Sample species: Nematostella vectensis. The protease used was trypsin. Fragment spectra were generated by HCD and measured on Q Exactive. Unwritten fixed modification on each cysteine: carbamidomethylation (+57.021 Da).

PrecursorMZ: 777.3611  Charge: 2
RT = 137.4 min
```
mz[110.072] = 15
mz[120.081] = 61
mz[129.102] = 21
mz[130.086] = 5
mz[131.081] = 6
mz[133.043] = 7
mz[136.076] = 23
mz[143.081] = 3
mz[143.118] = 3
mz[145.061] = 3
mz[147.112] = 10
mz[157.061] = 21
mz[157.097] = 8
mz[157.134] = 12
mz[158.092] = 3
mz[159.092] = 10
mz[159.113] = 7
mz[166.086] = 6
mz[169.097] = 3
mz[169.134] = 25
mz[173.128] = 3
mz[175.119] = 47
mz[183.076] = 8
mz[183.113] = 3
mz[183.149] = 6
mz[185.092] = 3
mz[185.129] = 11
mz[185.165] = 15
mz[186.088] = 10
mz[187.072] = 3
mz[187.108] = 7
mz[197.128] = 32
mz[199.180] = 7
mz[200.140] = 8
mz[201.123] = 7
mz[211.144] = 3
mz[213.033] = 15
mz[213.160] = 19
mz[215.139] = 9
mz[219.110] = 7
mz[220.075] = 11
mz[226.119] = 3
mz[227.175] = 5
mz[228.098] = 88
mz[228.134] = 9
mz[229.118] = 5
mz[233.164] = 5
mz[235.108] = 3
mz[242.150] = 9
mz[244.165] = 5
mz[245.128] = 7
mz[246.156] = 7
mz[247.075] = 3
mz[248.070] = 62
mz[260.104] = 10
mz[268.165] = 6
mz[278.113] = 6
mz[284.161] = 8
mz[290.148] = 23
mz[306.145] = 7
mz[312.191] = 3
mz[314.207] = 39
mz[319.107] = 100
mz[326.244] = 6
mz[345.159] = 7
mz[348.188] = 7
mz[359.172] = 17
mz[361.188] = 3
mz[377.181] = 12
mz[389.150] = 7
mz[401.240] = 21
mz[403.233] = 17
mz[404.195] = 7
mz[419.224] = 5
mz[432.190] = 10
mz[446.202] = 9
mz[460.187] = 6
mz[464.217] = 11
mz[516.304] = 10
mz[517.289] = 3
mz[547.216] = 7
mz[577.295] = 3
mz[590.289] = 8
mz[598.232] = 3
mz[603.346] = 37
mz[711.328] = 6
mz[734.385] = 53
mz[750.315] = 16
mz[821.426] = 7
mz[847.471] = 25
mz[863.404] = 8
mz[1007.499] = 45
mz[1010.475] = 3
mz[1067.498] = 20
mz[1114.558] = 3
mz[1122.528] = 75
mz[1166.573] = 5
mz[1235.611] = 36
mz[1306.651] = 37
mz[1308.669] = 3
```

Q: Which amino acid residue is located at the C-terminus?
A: Arginine, written R.

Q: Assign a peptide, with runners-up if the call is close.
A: SCALDCIMSLLDR
Posterior probability: 99%
Alternative assignments: none

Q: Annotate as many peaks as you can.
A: 175.12: y1, 290.15: y2, 403.23: y3, 603.35: y5, 734.39: y6, 847.47: y7, 1007.50: y8, 1122.53: y9, 1235.61: y10, 1306.65: y11, 248.07: b2, 319.11: b3, 432.19: b4, 547.22: b5, 158.09: y1-NH3, 220.08: a2, 404.20: a4, 157.13: int. AL-CO, 173.13: int. SL-CO, 183.11: int. SL-H2O, 185.13: int. AL, 199.18: int. LL-CO, 201.12: int. SL, 227.18: int. LL, 229.12: int. LD, 314.21: int. SLL, 345.16: int. CAL, 389.15: int. LDC, 460.19: int. CALD, 133.04: Imm-C(cam)